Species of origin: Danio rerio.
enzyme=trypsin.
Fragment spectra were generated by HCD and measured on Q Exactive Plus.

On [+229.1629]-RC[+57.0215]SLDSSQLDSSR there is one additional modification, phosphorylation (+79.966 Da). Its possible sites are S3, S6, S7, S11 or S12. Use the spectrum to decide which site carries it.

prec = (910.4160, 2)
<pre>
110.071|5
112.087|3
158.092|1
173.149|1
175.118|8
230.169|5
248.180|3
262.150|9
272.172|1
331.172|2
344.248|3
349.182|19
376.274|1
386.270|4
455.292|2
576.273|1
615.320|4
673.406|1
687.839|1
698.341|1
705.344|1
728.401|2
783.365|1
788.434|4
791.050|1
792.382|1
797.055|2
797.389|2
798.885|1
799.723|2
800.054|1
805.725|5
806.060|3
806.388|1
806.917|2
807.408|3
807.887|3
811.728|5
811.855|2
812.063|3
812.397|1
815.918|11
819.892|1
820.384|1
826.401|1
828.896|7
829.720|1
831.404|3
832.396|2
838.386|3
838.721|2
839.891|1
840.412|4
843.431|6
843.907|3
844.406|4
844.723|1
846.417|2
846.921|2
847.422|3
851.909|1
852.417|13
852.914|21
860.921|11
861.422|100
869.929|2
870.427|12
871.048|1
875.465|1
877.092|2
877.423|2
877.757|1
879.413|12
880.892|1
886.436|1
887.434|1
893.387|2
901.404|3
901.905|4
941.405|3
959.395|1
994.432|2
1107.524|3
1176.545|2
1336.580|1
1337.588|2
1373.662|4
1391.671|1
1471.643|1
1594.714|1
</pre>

The modification is located at S3, i.e. [+229.1629]-RC[+57.0215]S[+79.9663]LDSSQLDSSR. Modification at S3 explains y(8) at 879.413, b(5) at 941.405 and y(10) at 1107.524; modification at S6 does not. Evidence: y(8) at 879.413, b(5) at 941.405 and y(10) at 1107.524. Fits S3. Does not fit S7. The observation of y(3) at 349.182, y(8) at 879.413 and y(10) at 1107.524 is consistent with S3 and inconsistent with S11.

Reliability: high, 99%
Assigned peaks: 112.087 is imm. R-NH3, 158.092 is y(1)-NH3, 175.118 is y(1), 230.169 is cleaved tag, 262.150 is y(2), 331.172 is y(3)-H2O, 349.182 is y(3), 386.270 is b(1), 615.320 is b(3)-H3PO4, 705.344 is y(6), 728.401 is b(4)-H3PO4, 792.382 is y(7), 843.431 is b(5)-H3PO4, 861.422 is p-H3PO4^2, 879.413 is y(8), 901.404 is p-H2O^2, 901.905 is p-NH3^2, 941.405 is b(5), 994.432 is y(9), 1107.524 is y(10), 1176.545 is y(11)-H3PO4, 1336.580 is y(12)-H3PO4, 1337.588 is y(12)-H3PO4 isotope, 1373.662 is b(10)-H3PO4, 1471.643 is b(10)